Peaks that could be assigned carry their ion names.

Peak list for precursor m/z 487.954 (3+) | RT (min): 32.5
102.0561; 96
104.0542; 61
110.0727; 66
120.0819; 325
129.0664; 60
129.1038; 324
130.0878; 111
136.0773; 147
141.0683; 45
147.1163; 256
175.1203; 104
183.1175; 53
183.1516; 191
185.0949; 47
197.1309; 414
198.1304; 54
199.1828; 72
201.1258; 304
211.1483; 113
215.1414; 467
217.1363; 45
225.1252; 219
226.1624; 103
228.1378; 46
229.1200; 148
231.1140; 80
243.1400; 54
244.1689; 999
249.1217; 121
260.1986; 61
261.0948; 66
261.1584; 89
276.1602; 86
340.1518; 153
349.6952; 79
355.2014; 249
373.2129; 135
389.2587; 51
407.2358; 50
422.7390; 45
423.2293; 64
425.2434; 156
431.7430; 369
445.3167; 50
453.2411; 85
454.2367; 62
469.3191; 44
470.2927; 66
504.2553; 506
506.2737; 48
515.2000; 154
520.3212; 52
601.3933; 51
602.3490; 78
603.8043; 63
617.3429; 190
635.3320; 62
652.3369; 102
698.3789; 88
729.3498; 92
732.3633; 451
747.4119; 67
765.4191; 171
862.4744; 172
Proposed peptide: unidentified
Neutral mass: 1460.840 Da

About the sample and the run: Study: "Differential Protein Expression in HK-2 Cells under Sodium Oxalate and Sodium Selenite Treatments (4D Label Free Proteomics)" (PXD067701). This sample is of Homo sapiens origin. Experimental condition: strain: HK-2; material: cells. Peptides were produced with trypsin as the protease. Instrument: Q Exactive (fragmentation by HCD).